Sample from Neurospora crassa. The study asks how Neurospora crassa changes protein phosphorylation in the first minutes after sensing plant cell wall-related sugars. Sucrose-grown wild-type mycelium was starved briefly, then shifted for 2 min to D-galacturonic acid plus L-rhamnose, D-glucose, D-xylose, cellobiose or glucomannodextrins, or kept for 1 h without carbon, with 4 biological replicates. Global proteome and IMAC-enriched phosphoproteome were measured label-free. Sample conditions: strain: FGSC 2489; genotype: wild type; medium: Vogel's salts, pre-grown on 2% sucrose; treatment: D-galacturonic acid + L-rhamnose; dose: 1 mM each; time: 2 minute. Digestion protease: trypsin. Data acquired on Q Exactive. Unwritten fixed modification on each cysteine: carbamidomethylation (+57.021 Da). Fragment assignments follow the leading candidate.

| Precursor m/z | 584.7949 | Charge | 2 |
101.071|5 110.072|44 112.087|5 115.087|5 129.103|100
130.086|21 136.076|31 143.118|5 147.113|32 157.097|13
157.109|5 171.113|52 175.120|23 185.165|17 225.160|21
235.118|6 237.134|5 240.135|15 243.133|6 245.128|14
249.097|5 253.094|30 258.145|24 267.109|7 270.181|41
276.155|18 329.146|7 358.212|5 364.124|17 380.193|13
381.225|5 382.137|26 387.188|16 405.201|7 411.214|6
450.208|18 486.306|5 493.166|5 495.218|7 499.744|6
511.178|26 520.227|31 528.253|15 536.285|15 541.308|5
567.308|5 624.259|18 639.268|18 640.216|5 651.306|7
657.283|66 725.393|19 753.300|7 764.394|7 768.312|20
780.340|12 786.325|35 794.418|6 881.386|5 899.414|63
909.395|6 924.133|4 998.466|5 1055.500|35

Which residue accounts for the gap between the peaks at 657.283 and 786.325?
For a gap of 129.042, the match is glutamate (E), with residue mass 129.043.

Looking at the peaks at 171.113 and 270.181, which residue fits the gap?
Between the peaks lies a gap of 99.068, matching valine (V), for which the residue mass is 99.068.

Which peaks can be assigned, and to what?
{"imm(H)": 110.072, "y(1)-H2O": 129.103, "y(1)-NH3": 130.086, "a(2)": 143.118, "y(1)": 147.113, "internal GV": 157.097, "b(2)": 171.113, "internal LE": 243.133, "internal EH-H2O": 249.097, "internal HD": 253.094, "y(2)-H2O": 258.145, "internal EH": 267.109, "b(3)": 270.181, "y(2)": 276.155, "y(5)++": 329.146, "internal EHD-H2O": 364.124, "internal LEH": 380.193, "internal EHD": 382.137, "y(3)-H2O": 387.188, "y(3)": 405.201, "y(7)++": 450.208, "internal LEHD": 495.218, "y(8)++": 499.744, "internal EHDE": 511.178, "y(4)": 520.227, "y(9)++": 528.253, "y(5)-H2O": 639.268, "y(5)": 657.283, "b(7)": 764.394, "y(6)-H2O": 768.312, "y(6)": 786.325, "y(7)": 899.414, "y(9)": 1055.500}

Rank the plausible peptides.
IGVLEHDEEK (0.99)

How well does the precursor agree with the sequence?
The calculated value is m/z 584.7959, and the resulting error is -1.6 ppm.

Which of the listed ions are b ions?
b2, b3 and b7.

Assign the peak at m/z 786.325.
At m/z 786.325 the ion is y(6), which denotes the last 6 residues (EHDEEK), charge 1+.

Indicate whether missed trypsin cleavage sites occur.
None present.